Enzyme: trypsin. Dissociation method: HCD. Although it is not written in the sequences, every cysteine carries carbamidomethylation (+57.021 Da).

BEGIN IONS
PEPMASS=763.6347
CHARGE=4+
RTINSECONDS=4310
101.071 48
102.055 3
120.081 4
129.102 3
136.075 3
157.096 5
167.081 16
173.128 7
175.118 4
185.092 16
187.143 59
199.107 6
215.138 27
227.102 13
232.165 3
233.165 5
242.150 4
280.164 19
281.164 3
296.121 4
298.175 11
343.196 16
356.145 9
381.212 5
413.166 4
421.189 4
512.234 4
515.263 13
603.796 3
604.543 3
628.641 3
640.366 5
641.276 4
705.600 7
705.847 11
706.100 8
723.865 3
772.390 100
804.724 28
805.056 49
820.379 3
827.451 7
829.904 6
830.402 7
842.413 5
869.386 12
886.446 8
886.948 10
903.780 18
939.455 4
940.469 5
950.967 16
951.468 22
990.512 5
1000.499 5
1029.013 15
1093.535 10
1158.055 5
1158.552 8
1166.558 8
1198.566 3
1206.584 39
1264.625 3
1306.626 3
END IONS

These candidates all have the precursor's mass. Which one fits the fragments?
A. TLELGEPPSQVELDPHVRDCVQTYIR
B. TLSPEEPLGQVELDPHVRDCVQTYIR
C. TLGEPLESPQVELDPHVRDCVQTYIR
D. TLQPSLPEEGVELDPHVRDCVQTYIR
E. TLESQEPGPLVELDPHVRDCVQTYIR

TLQPSLPEEGVELDPHVRDCVQTYIR, choice D.

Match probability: 99%
Peaks accounted for: Q immonium (101.071), E immonium (102.055), GV-28 internal (129.102), Y immonium (136.075), GV internal (157.096), PS-18 internal (167.081), y(1) (175.118), PS internal (185.092), a(2) (187.143), PE-28 internal (199.107), b(2) (215.138), PE internal (227.102), LQ internal (242.150), PSL-18 internal (280.164), PSL internal (298.175), b(3) (343.196), PEE internal (356.145), PEEG internal (413.166), PEEGV internal (512.234), y(12)(3+) (515.263), b(6) (640.366), PEEGVE internal (641.276), y(11)(2+) (723.865), y(12)(2+) (772.390), y(20)(3+) (804.724), y(20)(3+)+i (805.056), y(13)(2+) (829.904), y(13)(2+)+i (830.402), y(21)(3+) (842.413), y(14)(2+) (886.446), y(14)(2+)+i (886.948), y(23)(3+) (903.780), y(15)(2+) (950.967), y(15)(2+)+i (951.468), b(18)-18(2+) (990.512), y(16)(2+) (1000.499), y(17)(2+) (1029.013), y(18)(2+) (1093.535), y(19)(2+) (1158.055), y(19)(2+)+i (1158.552), y(20)(2+) (1206.584), y(22)(2+) (1306.626)